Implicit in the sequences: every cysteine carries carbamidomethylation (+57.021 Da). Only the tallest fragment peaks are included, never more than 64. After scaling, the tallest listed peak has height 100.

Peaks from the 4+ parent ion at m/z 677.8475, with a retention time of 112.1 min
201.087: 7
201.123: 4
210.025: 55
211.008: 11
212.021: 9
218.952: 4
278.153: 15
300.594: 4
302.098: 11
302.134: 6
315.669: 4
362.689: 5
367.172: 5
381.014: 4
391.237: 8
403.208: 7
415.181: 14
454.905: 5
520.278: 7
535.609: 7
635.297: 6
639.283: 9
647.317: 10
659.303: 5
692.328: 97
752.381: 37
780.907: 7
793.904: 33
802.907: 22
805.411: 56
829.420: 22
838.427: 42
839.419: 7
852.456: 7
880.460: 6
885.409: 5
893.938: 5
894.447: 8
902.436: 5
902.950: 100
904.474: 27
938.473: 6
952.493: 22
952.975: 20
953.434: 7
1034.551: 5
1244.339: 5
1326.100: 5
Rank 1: AGTHGSQLSNPRSPLTAEVLGDELMK
Probability correct: 0.99
Elemental formula: C114H190N34O40S
Mass error: +0.4 ppm
Intensity explained: 71%
Cleavages seen: 12 of 25
Measured neutral mass: 2707.361 Da
Residues whose order the peaks leave open: A1-H4, G5-Q7, L8-N10, P11-S13, P14-T16, G21-D22, M25-K26
Fragment matches: 902.950 = b18^2; 692.328 = y6; 805.411 = y7; 838.427 = b17^2; 793.904 = b16-H2O^2; 904.474 = y8; 952.493 = b19^2; 802.907 = b16^2; 829.420 = b17-H2O^2; 278.153 = y2; 415.181 = LGDE internal; 302.098 = GDE internal; 647.317 = b13^2; 639.283 = b7; 391.237 = y3; 894.447 = b18-H2O^2 iso1; 520.278 = y4; 953.434 = b10; 201.087 = AE internal; 403.208 = y7^2; 535.609 = b16^3; 302.134 = TAE internal; 367.172 = b4; 893.938 = b18-H2O^2; 201.123 = LS internal

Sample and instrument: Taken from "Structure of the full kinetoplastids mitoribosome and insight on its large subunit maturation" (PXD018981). The study covers Leishmania tarentolae and Trypanosoma cruzi cruzi. The enzyme used for digestion was trypsin. Measured on Q Exactive.